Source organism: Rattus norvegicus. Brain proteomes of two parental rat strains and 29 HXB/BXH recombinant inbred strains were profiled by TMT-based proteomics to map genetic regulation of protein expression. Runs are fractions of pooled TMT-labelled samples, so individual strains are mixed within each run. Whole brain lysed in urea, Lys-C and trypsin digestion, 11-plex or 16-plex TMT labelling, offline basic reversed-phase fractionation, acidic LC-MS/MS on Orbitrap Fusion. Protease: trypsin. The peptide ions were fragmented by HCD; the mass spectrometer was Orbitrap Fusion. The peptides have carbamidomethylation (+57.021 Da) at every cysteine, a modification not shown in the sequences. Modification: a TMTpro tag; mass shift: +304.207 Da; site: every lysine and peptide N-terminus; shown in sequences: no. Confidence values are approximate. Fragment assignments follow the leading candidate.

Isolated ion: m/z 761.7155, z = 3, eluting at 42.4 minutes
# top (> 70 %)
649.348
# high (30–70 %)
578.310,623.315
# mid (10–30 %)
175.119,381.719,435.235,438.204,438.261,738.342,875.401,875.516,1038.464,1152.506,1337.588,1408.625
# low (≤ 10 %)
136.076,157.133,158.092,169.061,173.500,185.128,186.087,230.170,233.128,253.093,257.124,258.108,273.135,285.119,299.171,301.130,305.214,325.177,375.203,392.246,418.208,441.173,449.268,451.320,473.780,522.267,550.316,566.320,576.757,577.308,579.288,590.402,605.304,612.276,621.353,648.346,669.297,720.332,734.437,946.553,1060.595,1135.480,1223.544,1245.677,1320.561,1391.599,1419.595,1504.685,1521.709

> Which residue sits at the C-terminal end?
R = arginine.

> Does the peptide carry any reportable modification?
Nope.

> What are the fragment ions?
* 175.119 = y1 +R
* 435.235 = y3 +PY
* 522.267 = y4 +S
* 623.315 = y5 +T
* 738.342 = y6 +D
* 875.401 = y7 +H
* 438.204 = y7^2
* 1038.464 = y8 +Y
* 1152.506 = y9 +N
* 576.757 = y9^2
* 1223.544 = y10 +A
* 612.276 = y10^2
* 1337.588 = y11 +N
* 669.297 = y11^2
* 1408.625 = y12 +A
* 1521.709 = y13 +I
* 392.246 = b1 +S
* 449.268 = b2 +G
* 578.310 = b3 +E
* 649.348 = b4 +A
* 875.516 = b6 +II
* 946.553 = b7 +A
* 1060.595 = b8 +N
* 1245.677 = b10 +AN
* 158.092 = y1-NH3
* 418.208 = y3-NH3
* 605.304 = y5-H2O
* 720.332 = y6-H2O
* 1135.480 = y9-NH3
* 1320.561 = y11-NH3
* 1391.599 = y12-NH3
* 1504.685 = y13-NH3
* 550.316 = a3
* 621.353 = a4
* 157.133 = internal AI-CO
* 185.128 = internal AI
* 186.087 = internal AN
* 253.093 = internal HD
* 257.124 = internal ANA
* 258.108 = internal GEA
* 273.135 = internal YH-CO
* 299.171 = internal IAN
* 301.130 = internal YH
* 441.173 = internal HDTS
* 136.076 = Y immonium
* 305.214 = intact tag

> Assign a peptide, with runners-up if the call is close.
SGEAIIANANYHDTSPYR
Reliability: 99%

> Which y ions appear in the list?
y1, y3, y4, y5, y6, y7, y8, y9, y10, y11, y12 and y13.

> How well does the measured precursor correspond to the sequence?
m/z calculated: 761.7157. Resulting error: -0.2 ppm.